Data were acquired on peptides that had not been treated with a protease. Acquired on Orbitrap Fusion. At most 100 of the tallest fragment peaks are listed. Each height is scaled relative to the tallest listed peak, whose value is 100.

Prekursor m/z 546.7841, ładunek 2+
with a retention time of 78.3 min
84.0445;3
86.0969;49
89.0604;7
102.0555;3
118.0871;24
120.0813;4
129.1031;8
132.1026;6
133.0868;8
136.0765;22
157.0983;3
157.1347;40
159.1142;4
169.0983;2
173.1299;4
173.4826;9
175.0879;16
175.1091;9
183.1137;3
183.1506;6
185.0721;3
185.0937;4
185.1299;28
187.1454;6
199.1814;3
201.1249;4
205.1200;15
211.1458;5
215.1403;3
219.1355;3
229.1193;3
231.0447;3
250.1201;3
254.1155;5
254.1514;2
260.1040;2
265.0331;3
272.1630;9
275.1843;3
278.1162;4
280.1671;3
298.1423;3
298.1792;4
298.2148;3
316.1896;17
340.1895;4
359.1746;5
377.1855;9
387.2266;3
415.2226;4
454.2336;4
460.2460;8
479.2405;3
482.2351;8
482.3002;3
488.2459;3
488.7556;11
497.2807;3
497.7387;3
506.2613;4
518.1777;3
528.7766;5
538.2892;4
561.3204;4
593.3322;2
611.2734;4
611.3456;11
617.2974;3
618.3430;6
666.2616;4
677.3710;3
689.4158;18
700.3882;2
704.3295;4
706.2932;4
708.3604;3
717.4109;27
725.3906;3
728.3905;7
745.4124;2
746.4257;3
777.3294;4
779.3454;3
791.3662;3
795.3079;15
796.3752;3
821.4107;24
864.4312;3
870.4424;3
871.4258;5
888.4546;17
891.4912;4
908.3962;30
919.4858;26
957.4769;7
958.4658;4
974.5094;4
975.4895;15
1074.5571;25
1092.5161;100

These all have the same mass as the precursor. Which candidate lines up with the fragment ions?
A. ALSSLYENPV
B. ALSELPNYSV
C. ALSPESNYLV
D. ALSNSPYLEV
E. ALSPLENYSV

E, peptide ALSPLENYSV. Matched b and y ions per candidate: 6 for A, 9 for B, 5 for C, 5 for D and 11 for E.

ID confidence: 99%
Identified fragments:
m/z 118.09: y1
m/z 205.12: y2
m/z 611.27: y5
m/z 821.41: y7
m/z 185.13: b2
m/z 272.16: b3
m/z 482.30: b5
m/z 611.35: b6
m/z 725.39: b7
m/z 888.45: b8
m/z 975.49: b9
m/z 254.15: b3-H2O
m/z 593.33: b6-H2O
m/z 708.36: b7-NH3
m/z 870.44: b8-H2O
m/z 871.43: b8-NH3
m/z 957.48: b9-H2O
m/z 958.47: b9-NH3
m/z 157.13: a2
m/z 280.17: internal LSP-H2O
m/z 298.18: internal LSP
m/z 340.19: internal PLE
m/z 454.23: internal PLEN
m/z 617.30: internal PLENY
m/z 704.33: internal PLENYS
m/z 84.04: imm E-H2O
m/z 86.10: imm L/I
m/z 102.06: imm E
m/z 136.08: imm Y